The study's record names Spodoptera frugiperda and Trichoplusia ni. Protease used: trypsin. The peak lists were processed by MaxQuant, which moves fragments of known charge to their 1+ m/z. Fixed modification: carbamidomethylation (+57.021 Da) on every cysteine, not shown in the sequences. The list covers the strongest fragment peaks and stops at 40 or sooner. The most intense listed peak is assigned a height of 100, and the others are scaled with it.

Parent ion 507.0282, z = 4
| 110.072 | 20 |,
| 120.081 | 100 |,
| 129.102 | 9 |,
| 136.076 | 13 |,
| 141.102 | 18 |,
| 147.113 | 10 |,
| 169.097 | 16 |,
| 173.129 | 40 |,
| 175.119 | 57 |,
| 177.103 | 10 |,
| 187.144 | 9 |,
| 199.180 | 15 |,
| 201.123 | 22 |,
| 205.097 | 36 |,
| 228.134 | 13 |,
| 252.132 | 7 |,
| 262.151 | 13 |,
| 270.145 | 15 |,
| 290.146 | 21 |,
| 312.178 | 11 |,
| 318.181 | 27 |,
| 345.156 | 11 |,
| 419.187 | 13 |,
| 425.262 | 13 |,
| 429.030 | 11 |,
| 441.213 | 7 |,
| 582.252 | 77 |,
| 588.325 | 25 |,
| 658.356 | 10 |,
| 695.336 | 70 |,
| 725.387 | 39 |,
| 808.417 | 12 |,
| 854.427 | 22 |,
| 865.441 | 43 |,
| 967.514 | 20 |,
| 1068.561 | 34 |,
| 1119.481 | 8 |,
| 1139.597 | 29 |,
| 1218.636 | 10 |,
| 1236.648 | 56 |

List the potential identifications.
* TVLNFTLPATLEHYIHR | high
* TVINFTLPATLEHYIHR | very low
I/L variants: identical fragment masses.

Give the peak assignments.
y1 = 175.119; y2 = 312.178; y3 = 425.262; y4 = 588.325; y5 = 725.387; y6 = 854.427; y7 = 967.514; y8 = 1068.561; y9 = 1139.597; y10 = 1236.648; b2 = 201.123; y10-H2O = 1218.636; b6-H2O = 658.356; a2 = 173.129; PA-CO internal = 141.102; PA internal = 169.097; LN internal = 228.134; PAT-H2O internal = 252.132; PAT internal = 270.145; H immonium = 110.072; F immonium = 120.081; Y immonium = 136.076

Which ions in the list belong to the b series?
b2.

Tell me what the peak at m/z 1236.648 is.
Peak m/z 1236.648 -> y10: the last 10 residues (PATLEHYIHR), charge 1+.

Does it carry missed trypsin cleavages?
Zero missed sites.